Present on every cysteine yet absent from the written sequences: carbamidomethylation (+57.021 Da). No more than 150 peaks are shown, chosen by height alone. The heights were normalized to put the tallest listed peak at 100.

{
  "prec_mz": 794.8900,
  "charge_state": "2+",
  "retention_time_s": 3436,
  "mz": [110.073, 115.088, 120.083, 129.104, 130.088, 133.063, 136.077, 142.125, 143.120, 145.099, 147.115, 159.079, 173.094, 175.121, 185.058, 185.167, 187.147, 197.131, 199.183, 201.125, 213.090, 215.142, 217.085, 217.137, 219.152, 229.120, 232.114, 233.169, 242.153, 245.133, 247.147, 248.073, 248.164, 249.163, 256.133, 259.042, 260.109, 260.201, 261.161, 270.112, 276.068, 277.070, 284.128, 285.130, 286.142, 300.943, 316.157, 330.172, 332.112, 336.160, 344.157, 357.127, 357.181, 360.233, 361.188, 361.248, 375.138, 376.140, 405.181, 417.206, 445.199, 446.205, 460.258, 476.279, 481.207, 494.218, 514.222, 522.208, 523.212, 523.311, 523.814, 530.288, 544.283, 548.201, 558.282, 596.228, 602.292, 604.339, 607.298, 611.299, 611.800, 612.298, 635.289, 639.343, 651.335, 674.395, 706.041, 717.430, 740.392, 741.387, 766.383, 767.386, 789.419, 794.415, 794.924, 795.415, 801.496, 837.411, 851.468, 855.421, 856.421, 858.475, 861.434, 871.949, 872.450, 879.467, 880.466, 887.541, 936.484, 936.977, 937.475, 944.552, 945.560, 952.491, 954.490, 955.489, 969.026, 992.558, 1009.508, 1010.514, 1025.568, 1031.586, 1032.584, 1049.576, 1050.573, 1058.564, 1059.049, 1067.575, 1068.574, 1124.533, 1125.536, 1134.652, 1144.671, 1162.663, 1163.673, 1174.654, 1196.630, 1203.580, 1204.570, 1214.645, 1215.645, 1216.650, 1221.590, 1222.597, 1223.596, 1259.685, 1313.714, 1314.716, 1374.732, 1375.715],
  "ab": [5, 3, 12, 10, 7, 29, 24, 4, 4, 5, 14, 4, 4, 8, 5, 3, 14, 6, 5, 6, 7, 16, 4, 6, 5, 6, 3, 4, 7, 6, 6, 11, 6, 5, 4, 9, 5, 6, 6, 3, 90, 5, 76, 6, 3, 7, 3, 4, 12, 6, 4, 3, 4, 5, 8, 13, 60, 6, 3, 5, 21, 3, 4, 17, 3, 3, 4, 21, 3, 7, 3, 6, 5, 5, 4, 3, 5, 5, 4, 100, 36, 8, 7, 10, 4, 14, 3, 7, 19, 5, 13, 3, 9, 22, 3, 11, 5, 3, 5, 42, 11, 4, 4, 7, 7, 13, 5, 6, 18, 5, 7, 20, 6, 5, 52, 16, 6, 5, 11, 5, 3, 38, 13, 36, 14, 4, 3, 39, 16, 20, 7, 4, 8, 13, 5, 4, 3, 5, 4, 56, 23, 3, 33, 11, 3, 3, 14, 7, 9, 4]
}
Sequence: DCVFLVDTYDTLK [high]
Modifications: only the fixed ones
Intensity explained: 38%
Backbone bonds with an ion: 11 of 12
Precursor neutral mass: 1587.765 Da
Ion assignments: 120.083 imm F; 129.104 y1-H2O; 130.088 y1-NH3; 136.077 imm Y; 147.115 y1; 248.073 a2; 260.201 y2; 276.068 b2; 277.070 b2 isotope; 357.127 b3-H2O; 360.233 int VFL; 361.248 y3; 375.138 b3; 376.140 b3 isotope; 476.279 y4; 522.208 b4; 523.212 b4 isotope; 607.298 a5; 635.289 b5; 639.343 y5; 740.392 y6; 837.411 y7-H2O; 855.421 y7; 856.421 y7 isotope; 936.484 y8-H2O; 954.490 y8; 955.489 y8 isotope; 1067.575 y9; 1068.574 y9 isotope; 1196.630 y10-H2O; 1214.645 y10; 1215.645 y10 isotope; 1216.650 y10 2nd isotope; 1313.714 y11; 1314.716 y11 isotope
Another precursor seems to contribute: ITDDLSGGLLQDITK (2+, m/z 794.94): 215.142 b2; 248.164 y2; 330.172 b3; 445.199 b4; 558.282 b5; 604.339 y5; 872.450 b9; 944.552 y9; 1031.586 y10; 1144.671 y11; 1374.732 y13

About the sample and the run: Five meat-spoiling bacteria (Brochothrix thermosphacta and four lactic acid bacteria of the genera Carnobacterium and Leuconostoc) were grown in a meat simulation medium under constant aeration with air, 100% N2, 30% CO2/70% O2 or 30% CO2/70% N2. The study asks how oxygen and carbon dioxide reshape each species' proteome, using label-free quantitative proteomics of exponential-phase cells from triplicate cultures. Recorded for this sample: material: bacterial cells; medium: meat simulation medium; time: exponential growth phase. Peptides were produced with trypsin as the protease. MS instrument: Q Exactive HF-X | fragmentation: HCD.